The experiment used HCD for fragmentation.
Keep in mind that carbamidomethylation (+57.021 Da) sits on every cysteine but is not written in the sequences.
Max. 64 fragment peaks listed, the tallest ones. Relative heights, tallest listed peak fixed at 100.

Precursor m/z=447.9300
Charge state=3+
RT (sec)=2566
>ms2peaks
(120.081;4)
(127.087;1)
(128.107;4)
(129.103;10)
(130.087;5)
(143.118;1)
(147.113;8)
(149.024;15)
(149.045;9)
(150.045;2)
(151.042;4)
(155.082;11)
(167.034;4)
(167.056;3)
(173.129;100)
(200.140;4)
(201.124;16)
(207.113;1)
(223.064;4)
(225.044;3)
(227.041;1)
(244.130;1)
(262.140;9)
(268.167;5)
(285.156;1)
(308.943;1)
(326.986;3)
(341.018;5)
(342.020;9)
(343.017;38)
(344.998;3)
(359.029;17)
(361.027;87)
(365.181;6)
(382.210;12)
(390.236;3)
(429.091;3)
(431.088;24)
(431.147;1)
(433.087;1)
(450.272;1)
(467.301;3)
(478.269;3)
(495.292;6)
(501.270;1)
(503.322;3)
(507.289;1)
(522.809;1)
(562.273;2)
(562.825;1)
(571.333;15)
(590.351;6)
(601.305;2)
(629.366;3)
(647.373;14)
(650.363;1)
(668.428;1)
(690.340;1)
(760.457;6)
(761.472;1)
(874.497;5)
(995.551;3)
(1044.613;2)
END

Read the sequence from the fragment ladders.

The neutral mass is 1340.768 Da for the 3+ precursor at m/z 447.9300.

Beginning at water plus a proton (19.018), read the y ions from the C-terminus:
y1 147.113: +128.095 = K
y2 262.140: +115.027 = D
y3 390.236: +128.096 = K
y4 503.322: +113.086 = L/I
y5 590.351: +87.029 = S
y6 647.373: +57.022 = G
y7 760.457: +113.084 = L/I
y8 874.497: +114.040 = N
y10 1044.613: +170.116 = a gap that may be A + V, or G + L/I (this step gives no order)
Remainder from the last y ion to MH+: 297.16 = a gap (residues unknown)

Together the steps give [297.16 Da][170.116 Da]NLGSLKDK, with each open stretch written as its mass. Each L may be isoleucine.

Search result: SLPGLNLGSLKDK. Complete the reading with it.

The gap of 297.16 is SLP, calculated 297.169.
The gap of 170.116 is GL, calculated 170.106.
Total: 1340.766 Da calculated, 1340.768 Da from the precursor.

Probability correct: 99%
Annotated peaks:
y1-H2O 129.103
y1-NH3 130.087
y1 147.113
a2 173.129
b2 201.124
y2-H2O 244.130
y2 262.140
internal-LPG 268.167
internal-GLN 285.156
internal-PGLN 382.210
y3 390.236
b5-H2O 450.272
internal-PGLNL 495.292
y4 503.322
y10 2+ 522.809
y11-NH3 2+ 562.825
y11 2+ 571.333
y5 590.351
y6-H2O 629.366
y6 647.373
y7 760.457
y8 874.497
y10 1044.613